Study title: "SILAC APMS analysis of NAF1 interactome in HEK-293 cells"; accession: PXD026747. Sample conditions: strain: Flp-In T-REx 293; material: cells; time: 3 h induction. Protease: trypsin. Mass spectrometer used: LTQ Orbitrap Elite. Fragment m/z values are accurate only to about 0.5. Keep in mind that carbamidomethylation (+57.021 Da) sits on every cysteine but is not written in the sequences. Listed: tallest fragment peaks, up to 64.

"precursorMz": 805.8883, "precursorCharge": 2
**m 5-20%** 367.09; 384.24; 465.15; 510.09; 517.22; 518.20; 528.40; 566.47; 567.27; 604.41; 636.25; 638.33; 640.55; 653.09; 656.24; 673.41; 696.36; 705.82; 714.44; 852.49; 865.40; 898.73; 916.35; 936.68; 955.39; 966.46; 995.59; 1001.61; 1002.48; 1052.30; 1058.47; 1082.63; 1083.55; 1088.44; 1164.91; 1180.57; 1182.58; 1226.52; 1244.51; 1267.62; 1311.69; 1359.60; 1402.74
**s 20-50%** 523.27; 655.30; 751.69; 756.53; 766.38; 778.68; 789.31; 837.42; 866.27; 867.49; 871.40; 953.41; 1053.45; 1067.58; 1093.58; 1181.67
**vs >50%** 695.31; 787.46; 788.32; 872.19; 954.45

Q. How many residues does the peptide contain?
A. Peptide length = 16 residues.

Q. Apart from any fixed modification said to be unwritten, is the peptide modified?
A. Yes, it has a SILAC label on K16.

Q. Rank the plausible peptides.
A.
- LSVEESEAAGDGVDTK[Label:2H(4)] | 99%

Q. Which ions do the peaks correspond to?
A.
m/z 367.09: y3
m/z 523.27: y5
m/z 638.33: y6
m/z 695.31: y7
m/z 766.38: y8
m/z 837.42: y9
m/z 966.46: y10
m/z 1053.45: y11
m/z 1311.69: y13
m/z 705.82: y14(2+)
m/z 916.35: b9
m/z 1088.44: b11
m/z 1244.51: b13
m/z 1359.60: b14
m/z 1226.52: b13-18
m/z 696.36: y7 13C

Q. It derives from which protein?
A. Nuclear autoantigenic sperm protein (NASP, P49321), residues 427 to 442.

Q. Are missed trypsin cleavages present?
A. No missed cleavages.

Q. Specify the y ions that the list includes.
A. y3, y5, y6, y7, y8, y9, y10, y11, y13 and y14.